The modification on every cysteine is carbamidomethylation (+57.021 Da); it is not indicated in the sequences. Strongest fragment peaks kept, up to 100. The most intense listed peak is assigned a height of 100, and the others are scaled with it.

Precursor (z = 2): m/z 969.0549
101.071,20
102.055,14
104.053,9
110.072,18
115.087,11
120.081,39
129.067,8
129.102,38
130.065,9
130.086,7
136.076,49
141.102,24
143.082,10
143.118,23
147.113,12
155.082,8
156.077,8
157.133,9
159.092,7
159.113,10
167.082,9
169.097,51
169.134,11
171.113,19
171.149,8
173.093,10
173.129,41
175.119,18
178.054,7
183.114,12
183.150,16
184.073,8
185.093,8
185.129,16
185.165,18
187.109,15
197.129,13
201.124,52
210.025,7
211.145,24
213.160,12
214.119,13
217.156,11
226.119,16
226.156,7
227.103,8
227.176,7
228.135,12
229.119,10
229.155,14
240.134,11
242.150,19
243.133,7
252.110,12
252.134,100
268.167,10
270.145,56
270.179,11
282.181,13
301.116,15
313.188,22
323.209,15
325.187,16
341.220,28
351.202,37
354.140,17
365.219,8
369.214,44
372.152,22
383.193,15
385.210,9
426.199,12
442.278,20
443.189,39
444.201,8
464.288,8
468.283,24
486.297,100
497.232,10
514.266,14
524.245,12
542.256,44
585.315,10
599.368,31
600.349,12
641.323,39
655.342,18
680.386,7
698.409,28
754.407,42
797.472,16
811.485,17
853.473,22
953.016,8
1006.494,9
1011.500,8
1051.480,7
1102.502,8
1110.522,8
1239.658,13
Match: GGDAAAVVLVTDVAVLPATVV (confidence 0.99)
Precursor error: +3.7 ppm | Intensity explained: 40% | Cleavages seen: 11 of 20 | Source protein: Anamorsin homolog (Mp_5g14280, A0AAF6BI97) | Position in protein: 2-22 | Taxon: Marchantia polymorpha | Precursor neutral mass: 1936.095 Da | Residues whose order the peaks leave open: G1-A4, T11-A14, P17-T19
Labelled peaks: {"int AAA": 214.119, "y(2)": 217.156, "int AAV": 242.150, "int PAT-H2O": 252.134, "int PAT": 270.145, "int AVV": 270.179, "int LPA": 282.181, "b(4)": 301.116, "int AAAV": 313.188, "int AAVV": 341.220, "b(5)-H2O": 354.140, "int PATV": 369.214, "b(5)": 372.152, "int DVAV": 385.210, "b(6)": 443.189, "y(5)-H2O": 468.283, "y(5)": 486.297, "a(7)": 514.266, "b(7)-H2O": 524.245, "b(7)": 542.256, "y(6)": 599.368, "b(8)": 641.323, "b(9)": 754.407, "b(10)": 853.473, "b(14)": 1239.658}

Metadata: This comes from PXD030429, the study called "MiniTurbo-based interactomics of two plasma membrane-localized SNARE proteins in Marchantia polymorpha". The sample under study is from Marchantia polymorpha. Digestion protease: trypsin. Spectra were acquired by HCD fragmentation; the instrument was Q Exactive.